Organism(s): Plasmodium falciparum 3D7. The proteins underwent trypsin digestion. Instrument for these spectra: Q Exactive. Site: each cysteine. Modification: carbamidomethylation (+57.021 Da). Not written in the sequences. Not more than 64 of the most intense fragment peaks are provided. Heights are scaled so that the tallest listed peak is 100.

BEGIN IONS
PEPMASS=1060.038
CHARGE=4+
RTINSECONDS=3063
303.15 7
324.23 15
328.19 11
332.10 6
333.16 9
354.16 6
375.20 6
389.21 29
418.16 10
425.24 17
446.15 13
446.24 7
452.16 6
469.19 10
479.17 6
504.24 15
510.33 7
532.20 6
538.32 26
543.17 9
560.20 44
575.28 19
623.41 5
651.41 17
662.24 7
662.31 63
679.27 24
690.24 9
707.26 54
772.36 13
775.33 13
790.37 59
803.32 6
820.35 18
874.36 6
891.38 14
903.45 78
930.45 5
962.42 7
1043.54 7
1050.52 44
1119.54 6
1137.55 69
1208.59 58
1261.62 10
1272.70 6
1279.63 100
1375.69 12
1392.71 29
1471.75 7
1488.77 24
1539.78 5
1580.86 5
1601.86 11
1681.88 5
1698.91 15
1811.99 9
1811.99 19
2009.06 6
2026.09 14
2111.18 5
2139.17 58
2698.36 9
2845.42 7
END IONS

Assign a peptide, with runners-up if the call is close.
  VDLPIISEKDKNDILNFAIPMGCNFIAASFIQSADDVR	99%

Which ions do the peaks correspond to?
ion	m/z
internal LPI	324.23
b3	328.19
internal GCN	332.10
internal NFA	333.16
internal LNF	375.20
y3	389.21
b4	425.24
internal PMGC	446.15
internal LNFA	446.24
internal GCNF	479.17
y4	504.24
a5	510.33
b5	538.32
internal PMGCN	560.20
y5	575.28
a6	623.41
b6	651.41
y6	662.31
internal PMGCNF	707.26
y7-18	772.36
y7	790.37
y8	903.45
y9	1050.52
y10-18	1119.54
y10	1137.55
y11	1208.59
y12-18	1261.62
y12	1279.63
y13-17	1375.69
y13	1392.71
y14	1539.78
b14	1580.86
b18-17	2009.06
b18	2026.09
a19	2111.18
b19	2139.17
b24	2698.36
b25	2845.42